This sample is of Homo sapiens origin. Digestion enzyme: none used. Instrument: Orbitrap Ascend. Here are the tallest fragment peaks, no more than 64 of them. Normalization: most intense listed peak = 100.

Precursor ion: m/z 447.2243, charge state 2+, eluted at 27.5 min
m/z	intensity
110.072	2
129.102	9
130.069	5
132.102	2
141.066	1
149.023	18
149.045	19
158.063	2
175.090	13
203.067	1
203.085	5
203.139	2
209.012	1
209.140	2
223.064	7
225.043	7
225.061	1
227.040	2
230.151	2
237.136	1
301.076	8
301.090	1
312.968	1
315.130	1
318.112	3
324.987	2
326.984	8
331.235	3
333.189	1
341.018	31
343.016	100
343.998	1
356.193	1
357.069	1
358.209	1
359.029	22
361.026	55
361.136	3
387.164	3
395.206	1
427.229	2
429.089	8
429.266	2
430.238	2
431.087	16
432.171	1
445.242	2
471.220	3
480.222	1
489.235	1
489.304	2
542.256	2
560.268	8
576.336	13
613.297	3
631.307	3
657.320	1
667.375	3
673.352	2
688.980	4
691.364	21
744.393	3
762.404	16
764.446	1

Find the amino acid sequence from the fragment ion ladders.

From precursor m/z 447.2243 and charge 2+, the neutral mass comes to 892.434 Da.

y ladder as read from the C-terminus, with water plus a proton (19.018) as the base:
y1 132.102: +113.084 = L/I
y2 203.139: +71.037 = A
y3 331.235: +128.096 = K
y5 489.304: +158.069 = a gap (could be A + S, or G + T, in either order)
y6 576.336: +87.032 = S
y7 691.364: +115.028 = D
y8 762.404: +71.040 = A
Step from the last y ion to MH+: 131.04 = M

From a start of one proton (1.007), the b ions read from the N-terminal end:
b2 203.085: +202.078 = a gap (could be A + M, or C + V, or D + S, or T + T, in either order)
b3 318.112: +115.027 = D

So far the sequence reads MADS[gap 158.069]KAL, with masses in place of the unread parts. Any L could be I.

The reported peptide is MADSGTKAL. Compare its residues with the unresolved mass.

158.069: GT, 158.069 by calculation
Total: 892.432 Da calculated, 892.434 Da from the precursor.

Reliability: secure
Fragment matches:
mz,ion
691.364,y7+
762.404,y8+
175.090,a2+
576.336,y6+
203.085,b2+
331.235,y3+
318.112,b3+
744.393,y8-H2O+
489.304,y5+
673.352,y7-H2O+
132.102,y1+
203.139,y2+